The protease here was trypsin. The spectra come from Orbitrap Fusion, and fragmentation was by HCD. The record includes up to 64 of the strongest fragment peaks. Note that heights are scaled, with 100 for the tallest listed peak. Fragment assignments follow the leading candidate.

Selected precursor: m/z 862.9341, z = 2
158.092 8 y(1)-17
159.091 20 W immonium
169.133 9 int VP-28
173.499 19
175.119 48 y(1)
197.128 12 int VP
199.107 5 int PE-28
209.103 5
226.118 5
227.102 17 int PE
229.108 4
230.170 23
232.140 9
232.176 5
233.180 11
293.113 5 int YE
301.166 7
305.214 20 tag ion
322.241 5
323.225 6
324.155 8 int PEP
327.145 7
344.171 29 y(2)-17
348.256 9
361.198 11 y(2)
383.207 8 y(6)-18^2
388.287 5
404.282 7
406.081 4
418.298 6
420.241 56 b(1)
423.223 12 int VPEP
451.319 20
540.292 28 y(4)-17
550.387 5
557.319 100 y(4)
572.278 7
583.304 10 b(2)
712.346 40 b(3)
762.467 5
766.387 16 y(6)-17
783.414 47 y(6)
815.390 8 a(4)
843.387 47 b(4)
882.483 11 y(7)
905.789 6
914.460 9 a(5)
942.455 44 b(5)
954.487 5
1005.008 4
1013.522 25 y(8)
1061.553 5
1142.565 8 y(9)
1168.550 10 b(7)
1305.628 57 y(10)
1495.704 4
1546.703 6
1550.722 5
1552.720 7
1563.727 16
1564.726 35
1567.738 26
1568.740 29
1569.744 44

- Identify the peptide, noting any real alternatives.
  {"(tmtpro)-DYEMVPEPVWR": "99%"}

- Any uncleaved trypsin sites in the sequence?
  Missed sites: 0.

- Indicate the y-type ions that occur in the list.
  y1, y2, y4, y6, y7, y8, y9 and y10.